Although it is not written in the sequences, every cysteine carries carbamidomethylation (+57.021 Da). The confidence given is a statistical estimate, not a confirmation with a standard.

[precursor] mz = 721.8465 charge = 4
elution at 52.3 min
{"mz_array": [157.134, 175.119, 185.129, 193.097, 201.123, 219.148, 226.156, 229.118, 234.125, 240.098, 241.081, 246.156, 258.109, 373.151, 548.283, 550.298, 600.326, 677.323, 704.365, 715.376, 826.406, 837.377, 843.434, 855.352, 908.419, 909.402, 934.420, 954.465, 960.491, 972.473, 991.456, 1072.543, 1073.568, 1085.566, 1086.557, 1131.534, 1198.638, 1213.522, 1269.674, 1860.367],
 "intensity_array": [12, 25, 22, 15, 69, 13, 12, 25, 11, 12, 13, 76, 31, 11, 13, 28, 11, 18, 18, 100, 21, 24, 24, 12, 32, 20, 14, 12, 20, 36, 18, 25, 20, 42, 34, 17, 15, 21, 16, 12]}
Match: KAGYQEQEGYENFAALLEQPKEDAR
Chance of being right: 99%
Modified residues: none; Theoretical neutral mass: 2883.3675 Da; Intensity explained: 53%; Backbone bonds with an ion: 12 of 24; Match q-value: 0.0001; Organism: Madurella mycetomatis; Measured neutral mass: 2883.357 Da; Residues the ladder does not order: K1-Q5, Q7-E8, Y10-A14, P20-D23
Matched peaks: int. AL-CO at 157.134 | y1 at 175.119 | int. AL at 185.129 | int. PK at 226.156 | int. QE-H2O at 240.098 | y2 at 246.156 | int. QE at 258.109 | b5 at 548.283 | b6 at 677.323 | y6 at 715.376 | y7-NH3 at 826.406 | y7 at 843.434 | b8 at 934.420 | y8-H2O at 954.465 | y8 at 972.473 | b9 at 991.456 | y9 at 1085.566 | y10 at 1198.638 | y11 at 1269.674

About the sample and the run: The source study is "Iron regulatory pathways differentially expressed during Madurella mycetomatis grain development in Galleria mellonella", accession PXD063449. Organism of origin: Madurella mycetomatis. Recorded for this sample: strain: MM55; material: mycelia; treatment: iron limitation; time: 7 days; medium: iron-deplete yeast nitrogen base with glucose and glutamine, pH 6.5; extract: SDS lysate, FASP tryptic digest. Enzymatic digestion was performed using trypsin. MS/MS on Q Exactive, fragmentation by HCD.